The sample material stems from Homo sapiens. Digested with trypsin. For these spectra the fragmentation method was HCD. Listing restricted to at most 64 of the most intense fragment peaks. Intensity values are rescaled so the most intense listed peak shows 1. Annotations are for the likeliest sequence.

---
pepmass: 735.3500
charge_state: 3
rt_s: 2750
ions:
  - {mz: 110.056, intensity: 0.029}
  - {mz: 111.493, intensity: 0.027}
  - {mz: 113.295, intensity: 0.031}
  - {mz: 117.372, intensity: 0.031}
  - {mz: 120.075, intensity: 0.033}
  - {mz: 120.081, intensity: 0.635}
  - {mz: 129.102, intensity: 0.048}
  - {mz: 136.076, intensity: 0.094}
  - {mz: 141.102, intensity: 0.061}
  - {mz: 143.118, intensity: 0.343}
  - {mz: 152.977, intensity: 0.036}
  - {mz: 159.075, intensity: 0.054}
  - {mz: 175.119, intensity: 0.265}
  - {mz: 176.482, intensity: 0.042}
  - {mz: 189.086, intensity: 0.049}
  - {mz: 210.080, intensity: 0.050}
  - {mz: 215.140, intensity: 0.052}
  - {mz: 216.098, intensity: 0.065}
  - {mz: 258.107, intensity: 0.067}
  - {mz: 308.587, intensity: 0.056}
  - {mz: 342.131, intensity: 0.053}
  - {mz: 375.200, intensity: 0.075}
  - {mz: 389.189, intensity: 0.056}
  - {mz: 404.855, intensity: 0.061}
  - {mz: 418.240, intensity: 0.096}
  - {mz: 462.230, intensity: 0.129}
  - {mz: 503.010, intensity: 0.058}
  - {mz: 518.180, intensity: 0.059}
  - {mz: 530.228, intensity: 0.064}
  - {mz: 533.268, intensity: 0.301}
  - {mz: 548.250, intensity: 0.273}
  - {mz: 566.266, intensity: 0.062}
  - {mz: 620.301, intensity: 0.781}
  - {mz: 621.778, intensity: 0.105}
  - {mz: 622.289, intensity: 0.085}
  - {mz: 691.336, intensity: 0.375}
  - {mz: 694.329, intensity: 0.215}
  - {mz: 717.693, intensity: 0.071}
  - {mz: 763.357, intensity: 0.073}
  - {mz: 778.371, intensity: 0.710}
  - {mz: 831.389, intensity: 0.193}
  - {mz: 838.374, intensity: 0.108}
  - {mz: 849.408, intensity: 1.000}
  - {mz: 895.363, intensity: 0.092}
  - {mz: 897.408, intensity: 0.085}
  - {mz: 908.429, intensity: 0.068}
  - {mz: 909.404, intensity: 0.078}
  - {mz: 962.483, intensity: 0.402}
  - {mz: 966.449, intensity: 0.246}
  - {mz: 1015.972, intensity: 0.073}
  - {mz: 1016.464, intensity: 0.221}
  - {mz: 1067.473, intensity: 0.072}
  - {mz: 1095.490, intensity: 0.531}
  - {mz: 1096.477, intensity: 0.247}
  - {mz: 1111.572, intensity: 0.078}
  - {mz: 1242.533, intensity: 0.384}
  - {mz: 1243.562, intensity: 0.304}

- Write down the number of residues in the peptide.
  The peptide is 20 residues long.

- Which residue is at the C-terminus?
  R = arginine.

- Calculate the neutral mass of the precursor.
  M = (m/z − 1.00728) × 3 = 2203.028 Da.

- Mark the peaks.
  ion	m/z
y9	849.408
y6	620.301
y8	778.371
immonium F	120.081
b9	1095.490
y10	962.483
b10	1242.533
y7	691.336
y5	533.268
b9^2	548.250
y1	175.119
b8	966.449
b5	694.329
y9-H2O	831.389
y4	462.230
b7	838.374
b10^2	621.778
y3	375.200
internal QE	258.107
internal SQ	216.098
b4	566.266
internal AS	159.075

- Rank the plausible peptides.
  #1 DRFFQGSQEFLASASASAER	0.99

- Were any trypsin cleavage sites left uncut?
  The sequence shows 1: after R2.

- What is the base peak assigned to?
  At m/z 849.408 the ion is y9, which denotes the last 9 residues (ASASASAER), charge 1+.

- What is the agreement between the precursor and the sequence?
  Taking 735.3504 as the calculated m/z, the error equals -0.6 ppm.

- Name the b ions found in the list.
  b4, b5, b7, b8, b9 and b10.